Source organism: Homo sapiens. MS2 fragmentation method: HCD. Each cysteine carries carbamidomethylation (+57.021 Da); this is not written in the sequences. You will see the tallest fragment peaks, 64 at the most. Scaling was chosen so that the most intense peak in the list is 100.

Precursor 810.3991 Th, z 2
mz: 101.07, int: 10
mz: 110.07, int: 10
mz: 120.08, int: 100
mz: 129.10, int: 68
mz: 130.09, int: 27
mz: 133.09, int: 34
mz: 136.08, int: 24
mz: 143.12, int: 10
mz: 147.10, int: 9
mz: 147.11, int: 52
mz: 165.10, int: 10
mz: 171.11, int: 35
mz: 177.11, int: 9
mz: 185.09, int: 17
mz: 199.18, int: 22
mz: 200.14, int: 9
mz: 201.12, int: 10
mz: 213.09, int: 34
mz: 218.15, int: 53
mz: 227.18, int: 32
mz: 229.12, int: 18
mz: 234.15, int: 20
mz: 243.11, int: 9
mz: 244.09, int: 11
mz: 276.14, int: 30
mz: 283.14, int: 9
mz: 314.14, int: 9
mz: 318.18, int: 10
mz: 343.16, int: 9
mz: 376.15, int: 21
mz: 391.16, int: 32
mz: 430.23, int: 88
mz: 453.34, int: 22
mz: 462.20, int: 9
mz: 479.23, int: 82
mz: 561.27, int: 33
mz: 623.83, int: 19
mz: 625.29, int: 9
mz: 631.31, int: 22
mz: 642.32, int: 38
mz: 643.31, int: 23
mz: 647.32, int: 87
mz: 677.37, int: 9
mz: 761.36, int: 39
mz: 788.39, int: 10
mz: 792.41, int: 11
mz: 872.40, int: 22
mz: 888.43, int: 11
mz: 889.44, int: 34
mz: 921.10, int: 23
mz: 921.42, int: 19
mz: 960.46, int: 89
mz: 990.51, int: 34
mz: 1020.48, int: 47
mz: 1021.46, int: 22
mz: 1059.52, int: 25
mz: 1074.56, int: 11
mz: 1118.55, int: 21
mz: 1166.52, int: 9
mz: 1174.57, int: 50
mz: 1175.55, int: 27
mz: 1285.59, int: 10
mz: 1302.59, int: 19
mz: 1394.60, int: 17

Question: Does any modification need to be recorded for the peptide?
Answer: No, nothing to report.

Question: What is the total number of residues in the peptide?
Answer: Residues: 15.

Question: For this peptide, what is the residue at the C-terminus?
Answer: K = lysine.

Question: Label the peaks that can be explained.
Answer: 147.11 y1; 234.15 y2; 479.23 y4; 647.32 y6; 761.36 y7; 960.46 y9; 1059.52 y10; 171.11 b2; 318.18 b3; 561.27 b5; 129.10 y1-H2O; 130.09 y1-NH3; 462.20 y4-NH3; 872.40 y8-NH3; 1285.59 y12-NH3; 643.31 b6-NH3; 143.12 a2; 243.11 int(QN); 244.09 int(QD); 276.14 int(FQ); 283.14 int(NPA); 343.16 int(QDV); 391.16 int(FQD); 101.07 immonium Q; 120.08 immonium F

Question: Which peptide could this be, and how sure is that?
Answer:
#1 VAFQDVAQNPANMSK	high, 99%

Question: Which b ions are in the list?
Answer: b2, b3 and b5.